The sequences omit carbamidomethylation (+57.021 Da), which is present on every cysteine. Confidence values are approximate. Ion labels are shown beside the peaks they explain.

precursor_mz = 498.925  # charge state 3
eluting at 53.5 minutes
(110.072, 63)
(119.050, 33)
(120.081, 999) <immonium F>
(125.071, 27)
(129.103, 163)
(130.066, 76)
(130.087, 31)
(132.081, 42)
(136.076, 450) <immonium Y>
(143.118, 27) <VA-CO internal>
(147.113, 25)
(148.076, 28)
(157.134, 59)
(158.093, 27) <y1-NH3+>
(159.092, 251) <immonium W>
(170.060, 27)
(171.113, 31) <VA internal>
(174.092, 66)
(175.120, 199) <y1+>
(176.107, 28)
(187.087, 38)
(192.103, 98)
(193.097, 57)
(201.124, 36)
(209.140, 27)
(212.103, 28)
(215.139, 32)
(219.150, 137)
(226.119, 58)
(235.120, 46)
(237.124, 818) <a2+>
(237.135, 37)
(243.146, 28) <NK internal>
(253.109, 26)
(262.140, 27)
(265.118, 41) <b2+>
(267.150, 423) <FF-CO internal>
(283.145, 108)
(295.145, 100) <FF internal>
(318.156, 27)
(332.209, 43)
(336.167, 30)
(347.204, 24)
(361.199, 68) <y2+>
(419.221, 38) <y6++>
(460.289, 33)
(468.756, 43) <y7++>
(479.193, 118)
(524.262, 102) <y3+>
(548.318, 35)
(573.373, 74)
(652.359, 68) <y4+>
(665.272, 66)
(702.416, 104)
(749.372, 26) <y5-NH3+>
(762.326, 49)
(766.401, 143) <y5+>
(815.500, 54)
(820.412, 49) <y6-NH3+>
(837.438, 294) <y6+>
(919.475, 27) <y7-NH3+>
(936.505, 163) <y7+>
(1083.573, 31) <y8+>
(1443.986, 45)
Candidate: TYFFVANKYWR (99%)
Calculated mass: 1493.7456 Da; Protein match: Interstitial collagenase (MMP1, P03956); Location: 389-399; Taxon: Homo sapiens; Precursor neutral mass: 1493.753 Da; Residues the ladder does not order: T1-Y2

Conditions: Organism: Homo sapiens. The study asks how knockdown of the Rho GTPase-activating protein srGAP1 changes the proteins secreted by MDA-MB-231 breast cancer cells, in relation to metastasis. Conditioned media from control and srGAP1 shRNA knockdown cells were compared by label-free proteomics, with three biological replicates each measured in technical duplicate. The sample: strain: MDA-MB-231; material: conditioned medium (secretome); health: breast cancer; time: 48 h conditioning. The digesting enzyme was trypsin. MS/MS acquired on Q Exactive HF.